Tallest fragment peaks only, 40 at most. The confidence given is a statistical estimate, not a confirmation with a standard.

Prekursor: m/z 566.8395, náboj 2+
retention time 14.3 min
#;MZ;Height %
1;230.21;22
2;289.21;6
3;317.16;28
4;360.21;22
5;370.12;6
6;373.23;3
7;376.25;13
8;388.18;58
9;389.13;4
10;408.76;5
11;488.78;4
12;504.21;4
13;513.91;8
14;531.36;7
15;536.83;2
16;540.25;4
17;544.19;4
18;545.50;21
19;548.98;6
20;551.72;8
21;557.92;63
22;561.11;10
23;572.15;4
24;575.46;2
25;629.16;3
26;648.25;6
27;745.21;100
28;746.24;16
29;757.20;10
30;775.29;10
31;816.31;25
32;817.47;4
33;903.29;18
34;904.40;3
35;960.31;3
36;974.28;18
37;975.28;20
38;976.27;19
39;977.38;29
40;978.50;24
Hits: {"(+229.16)-SAPSGQK(+229.16)": "firm"}
Molecular formula: C43[13C]8H87N11[15N]2O15 | Monoisotopic mass: 1131.6654 Da | Explained intensity: 63% | Protein: Neuron navigator 3 (Nav3, Q80TN7) | Residues: 376-382 | Protein's organism: Mus musculus
Annotated peaks: a1 at 289.21, b1 at 317.16, a2 at 360.21, b2-18 at 370.12, y5^2+ at 373.23, y1 at 376.25, b2 at 388.18, b2 iso1 at 389.13, y6^2+ at 408.76, y2 at 504.21, precursor-18^2+ at 557.92, y3 at 561.11, b4 at 572.15, b5 at 629.16, y4 at 648.25, y5 at 745.21, y5 iso1 at 746.24, b6 at 757.20, y6 at 816.31, y6 iso1 at 817.47

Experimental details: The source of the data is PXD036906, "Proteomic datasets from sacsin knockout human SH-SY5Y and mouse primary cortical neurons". Origin (species): Mus musculus. The proteins underwent trypsin digestion. The experiment used CID for fragmentation. Fragment m/z values are accurate only to about 0.5.